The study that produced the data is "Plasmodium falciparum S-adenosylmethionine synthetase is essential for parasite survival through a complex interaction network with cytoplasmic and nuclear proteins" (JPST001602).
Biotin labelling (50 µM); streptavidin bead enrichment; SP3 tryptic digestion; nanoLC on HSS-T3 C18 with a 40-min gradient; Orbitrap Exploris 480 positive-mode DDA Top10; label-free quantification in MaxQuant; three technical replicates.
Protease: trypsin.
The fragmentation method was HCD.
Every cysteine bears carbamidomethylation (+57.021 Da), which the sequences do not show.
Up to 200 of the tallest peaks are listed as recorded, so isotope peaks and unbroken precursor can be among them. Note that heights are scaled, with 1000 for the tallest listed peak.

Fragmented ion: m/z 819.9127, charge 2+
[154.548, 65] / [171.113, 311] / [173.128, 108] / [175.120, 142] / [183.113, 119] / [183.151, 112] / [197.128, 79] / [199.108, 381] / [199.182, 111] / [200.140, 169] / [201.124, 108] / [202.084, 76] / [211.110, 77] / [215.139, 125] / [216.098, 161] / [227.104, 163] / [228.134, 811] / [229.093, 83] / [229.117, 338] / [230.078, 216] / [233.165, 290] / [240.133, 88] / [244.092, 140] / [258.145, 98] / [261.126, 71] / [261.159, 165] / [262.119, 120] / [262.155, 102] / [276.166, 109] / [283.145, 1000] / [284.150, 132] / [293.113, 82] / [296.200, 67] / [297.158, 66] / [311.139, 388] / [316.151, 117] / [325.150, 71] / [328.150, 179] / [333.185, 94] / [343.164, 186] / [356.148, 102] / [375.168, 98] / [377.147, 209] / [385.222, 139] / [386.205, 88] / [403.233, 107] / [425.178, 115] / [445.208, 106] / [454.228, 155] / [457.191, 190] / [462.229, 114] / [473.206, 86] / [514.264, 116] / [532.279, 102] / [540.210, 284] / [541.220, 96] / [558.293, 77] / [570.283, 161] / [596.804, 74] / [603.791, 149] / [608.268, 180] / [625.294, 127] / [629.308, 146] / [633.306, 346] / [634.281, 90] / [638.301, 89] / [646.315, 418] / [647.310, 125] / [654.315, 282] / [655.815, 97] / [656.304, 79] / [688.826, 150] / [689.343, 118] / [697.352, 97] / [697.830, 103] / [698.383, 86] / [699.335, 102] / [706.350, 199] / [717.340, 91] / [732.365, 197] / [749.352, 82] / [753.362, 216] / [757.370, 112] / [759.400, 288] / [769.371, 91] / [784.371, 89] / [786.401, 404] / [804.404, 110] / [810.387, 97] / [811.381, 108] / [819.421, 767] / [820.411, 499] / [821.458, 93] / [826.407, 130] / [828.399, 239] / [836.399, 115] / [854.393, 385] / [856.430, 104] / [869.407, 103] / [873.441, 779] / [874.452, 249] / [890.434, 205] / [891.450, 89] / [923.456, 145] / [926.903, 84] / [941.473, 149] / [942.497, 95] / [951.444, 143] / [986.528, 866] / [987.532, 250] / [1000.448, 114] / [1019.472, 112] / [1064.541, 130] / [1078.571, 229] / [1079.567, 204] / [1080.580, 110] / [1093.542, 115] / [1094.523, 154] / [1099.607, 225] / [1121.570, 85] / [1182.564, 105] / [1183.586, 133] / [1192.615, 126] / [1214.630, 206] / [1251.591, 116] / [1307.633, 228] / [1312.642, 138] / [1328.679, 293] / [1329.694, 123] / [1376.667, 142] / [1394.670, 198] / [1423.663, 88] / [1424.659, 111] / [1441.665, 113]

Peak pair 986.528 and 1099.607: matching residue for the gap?
The residue matching the gap of 113.079 is leucine or isoleucine (L/I), residue mass 113.084.

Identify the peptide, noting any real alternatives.
1. YFNDLLNLNEQQK	firm, 99%

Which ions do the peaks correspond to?
403.233 -> y3+; 532.279 -> y4+; 646.315 -> y5+; 759.400 -> y6+; 873.441 -> y7+; 986.528 -> y8+; 1099.607 -> y9+; 1214.630 -> y10+; 1328.679 -> y11+; 311.139 -> b2+; 425.178 -> b3+; 540.210 -> b4+; 258.145 -> y2-NH3+; 385.222 -> y3-H2O+; 386.205 -> y3-NH3+; 514.264 -> y4-H2O+; 749.352 -> b6-NH3+; 283.145 -> a2+; 343.164 -> internal-NDL; 377.147 -> internal-FND; 284.150 -> a2+ isotope; 874.452 -> y7+ isotope; 987.532 -> y8+ isotope

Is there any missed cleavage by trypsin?
None.

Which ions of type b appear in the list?
b2, b3 and b4.